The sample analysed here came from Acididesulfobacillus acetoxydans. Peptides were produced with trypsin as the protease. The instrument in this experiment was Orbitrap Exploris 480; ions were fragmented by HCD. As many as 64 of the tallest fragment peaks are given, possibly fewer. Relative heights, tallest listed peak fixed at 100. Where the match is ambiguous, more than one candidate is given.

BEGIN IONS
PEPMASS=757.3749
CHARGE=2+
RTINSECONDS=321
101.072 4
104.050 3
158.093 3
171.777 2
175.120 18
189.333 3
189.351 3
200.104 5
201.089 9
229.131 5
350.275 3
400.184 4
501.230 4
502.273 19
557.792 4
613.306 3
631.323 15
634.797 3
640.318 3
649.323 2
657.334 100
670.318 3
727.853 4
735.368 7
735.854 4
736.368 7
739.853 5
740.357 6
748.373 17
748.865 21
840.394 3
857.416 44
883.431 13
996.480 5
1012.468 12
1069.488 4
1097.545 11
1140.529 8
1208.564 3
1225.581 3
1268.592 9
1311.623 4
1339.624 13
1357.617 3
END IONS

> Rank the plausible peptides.
1. AEAQTRPEEGAQAR	confident

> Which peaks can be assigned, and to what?
y1	175.120
y5	502.273
y6	631.323
y8	857.416
y10^2	557.792
b2	201.089
b4	400.184
b5	501.230
b6	657.334
b8	883.431
b9	1012.468
b10	1069.488
b11	1140.529
b12	1268.592
b12^2	634.797
b13	1339.624
b13^2	670.318
y1-NH3	158.093
y2-NH3	229.131
y6-H2O	613.306
y8-NH3	840.394
y9-NH3	996.480
y10-NH3	1097.545
y11-NH3	1225.581
b6-NH3	640.318
b7-H2O	736.368
p-H2O^2	748.373
p-NH3^2	748.865
AQ internal	200.104
imm(Q)	101.072

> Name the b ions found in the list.
b2, b4, b5, b6, b8, b9, b10, b11, b12 and b13.

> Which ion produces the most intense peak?
It is b6 at m/z 657.334: the first 6 residues (AEAQTR), charge 1+.

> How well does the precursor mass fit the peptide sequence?
The m/z calculates to 757.3713, so the error is +4.7 ppm.